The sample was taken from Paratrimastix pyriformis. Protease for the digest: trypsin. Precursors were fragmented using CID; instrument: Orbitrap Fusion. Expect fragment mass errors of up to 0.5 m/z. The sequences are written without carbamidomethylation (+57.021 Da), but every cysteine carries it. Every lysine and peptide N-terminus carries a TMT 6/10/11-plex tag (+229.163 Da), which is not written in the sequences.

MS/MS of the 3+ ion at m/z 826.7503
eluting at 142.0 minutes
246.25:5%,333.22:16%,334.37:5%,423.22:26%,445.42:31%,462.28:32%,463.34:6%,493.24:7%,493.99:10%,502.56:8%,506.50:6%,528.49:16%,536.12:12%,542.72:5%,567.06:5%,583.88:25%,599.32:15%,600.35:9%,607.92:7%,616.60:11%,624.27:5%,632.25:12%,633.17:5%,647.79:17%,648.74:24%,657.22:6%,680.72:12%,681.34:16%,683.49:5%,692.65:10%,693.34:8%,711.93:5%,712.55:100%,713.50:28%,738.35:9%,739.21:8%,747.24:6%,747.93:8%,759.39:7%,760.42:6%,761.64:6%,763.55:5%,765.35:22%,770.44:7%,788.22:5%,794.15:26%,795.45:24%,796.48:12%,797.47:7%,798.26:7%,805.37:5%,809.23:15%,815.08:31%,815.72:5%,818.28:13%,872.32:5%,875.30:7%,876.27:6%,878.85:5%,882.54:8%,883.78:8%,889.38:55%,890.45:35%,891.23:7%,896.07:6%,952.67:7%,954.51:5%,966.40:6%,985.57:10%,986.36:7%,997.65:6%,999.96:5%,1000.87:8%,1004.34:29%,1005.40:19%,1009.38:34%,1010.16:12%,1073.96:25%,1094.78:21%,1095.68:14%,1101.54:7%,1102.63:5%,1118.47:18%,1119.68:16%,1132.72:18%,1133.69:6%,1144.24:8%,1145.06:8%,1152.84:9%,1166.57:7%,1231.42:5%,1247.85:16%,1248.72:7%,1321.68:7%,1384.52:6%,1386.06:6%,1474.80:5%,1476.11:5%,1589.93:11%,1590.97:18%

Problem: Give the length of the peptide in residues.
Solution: The peptide is 20 residues long.

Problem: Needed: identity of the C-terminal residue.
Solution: Arginine (R)

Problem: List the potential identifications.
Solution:
- AQVALICFDLNDPCGLESAR - confident, 99%

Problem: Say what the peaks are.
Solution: 712.55 [b5] | 889.38 [y8] | 890.45 [y8 13C] | 1009.38 [b16²⁺] | 462.28 [y4] | 445.42 [y8²⁺] | 1004.34 [y9] | 713.50 [b5 13C] | 1073.96 [b17²⁺] | 795.45 [b12²⁺] | 1005.40 [y9 13C] | 1118.47 [y10] | 1132.72 [b8] | 528.49 [b3] | 1247.85 [b9] | 681.34 [b10²⁺] | 333.22 [y3] | 599.32 [b4] | 632.25 [y6] | 1589.93 [b12] | 616.60 [y11²⁺] | 985.57 [b7] | 738.35 [b11²⁺ or y13-H2O²⁺] | 1152.84 [b19²⁺] | 952.67 [b15²⁺] | 1248.72 [b9 13C] | 463.34 [y4 13C] | 1133.69 [b8 13C] | 246.25 [y2] | 1474.80 [b11] | 633.17 [y6 13C]